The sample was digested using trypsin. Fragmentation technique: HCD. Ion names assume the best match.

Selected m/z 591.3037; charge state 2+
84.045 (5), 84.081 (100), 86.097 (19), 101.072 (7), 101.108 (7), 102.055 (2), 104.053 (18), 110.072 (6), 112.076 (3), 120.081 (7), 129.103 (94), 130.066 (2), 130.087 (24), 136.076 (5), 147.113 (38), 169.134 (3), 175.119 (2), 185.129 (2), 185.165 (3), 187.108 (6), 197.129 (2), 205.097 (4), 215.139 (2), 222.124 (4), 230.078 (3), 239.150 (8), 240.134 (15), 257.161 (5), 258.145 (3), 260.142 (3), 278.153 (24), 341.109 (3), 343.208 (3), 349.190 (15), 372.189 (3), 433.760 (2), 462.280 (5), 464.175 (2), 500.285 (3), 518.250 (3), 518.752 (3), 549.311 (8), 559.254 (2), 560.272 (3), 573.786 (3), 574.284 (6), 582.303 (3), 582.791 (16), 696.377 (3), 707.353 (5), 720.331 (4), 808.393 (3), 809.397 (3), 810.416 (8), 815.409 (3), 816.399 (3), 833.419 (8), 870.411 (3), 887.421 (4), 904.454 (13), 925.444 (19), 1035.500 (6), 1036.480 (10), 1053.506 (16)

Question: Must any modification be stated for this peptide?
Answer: The answer is yes: deamidation on N3.

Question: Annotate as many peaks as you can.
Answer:
y1 147.11
y2 278.15
y3 349.19
y4 462.28
y5 549.31
y6 696.38
y7 810.42
y8 925.44
y9 1053.51
b2 257.16
b3 372.19
b6 720.33
b7 833.42
b8 904.45
b9 1035.50
b9++ 518.25
y1-H2O 129.10
y1-NH3 130.09
y2-H2O 260.14
y9-NH3 1036.48
b2-H2O 239.15
b2-NH3 240.13
b7-H2O 815.41
b7-NH3 816.40
b8-NH3 887.42
a1 101.11
p-H2O++ 582.30
p-NH3++ 582.79
int LA 185.13
int N(deam)N 230.08
int N(deam)NFS 464.18
imm Q-NH3 84.05
imm K-NH3 84.08
imm L/I 86.10
imm Q 101.07
imm M 104.05
imm F 120.08
b9++ isotope 518.75

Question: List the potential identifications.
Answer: KQN(deam)NFSLAMK - almost certain